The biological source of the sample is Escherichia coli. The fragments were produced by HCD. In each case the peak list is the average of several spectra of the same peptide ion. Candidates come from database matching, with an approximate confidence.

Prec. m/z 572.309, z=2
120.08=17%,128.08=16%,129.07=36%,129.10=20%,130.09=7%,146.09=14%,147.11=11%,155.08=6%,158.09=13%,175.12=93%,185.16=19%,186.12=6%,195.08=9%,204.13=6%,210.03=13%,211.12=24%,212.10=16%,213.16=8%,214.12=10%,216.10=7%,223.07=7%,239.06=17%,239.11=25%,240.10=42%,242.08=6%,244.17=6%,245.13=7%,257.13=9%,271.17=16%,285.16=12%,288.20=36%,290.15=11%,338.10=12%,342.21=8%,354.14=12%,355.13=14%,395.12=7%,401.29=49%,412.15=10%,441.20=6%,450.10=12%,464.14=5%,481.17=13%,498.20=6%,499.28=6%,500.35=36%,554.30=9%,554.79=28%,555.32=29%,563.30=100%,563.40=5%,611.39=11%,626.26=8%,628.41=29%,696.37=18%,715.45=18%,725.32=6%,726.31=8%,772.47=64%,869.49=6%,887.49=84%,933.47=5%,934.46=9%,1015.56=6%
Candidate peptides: {"QQDGSQVLLR": "near certain"}
Modified residues: none
Monoisotopic mass: 1142.6044 Da
Protein: Multidrug resistance protein MdtF (mdtF, P37637)
Fragment matches: 158.09 y1-NH3; 175.12 y1; 185.16 internal VL-CO; 213.16 internal VL; 216.10 internal SQ; 239.11 b2-H2O; 240.10 b2-NH3; 257.13 b2; 271.17 y2-NH3; 288.20 y2; 354.14 b3-H2O; 355.13 b3-NH3; 401.29 y3; 412.15 b4-NH3; 498.20 b5-H2O; 499.28 y9-H2O++; 500.35 y4; 563.30 parent-H2O++; 611.39 y5-NH3; 626.26 b6-H2O; 628.41 y5; 715.45 y6; 725.32 b7-H2O; 772.47 y7; 869.49 y8-H2O; 887.49 y8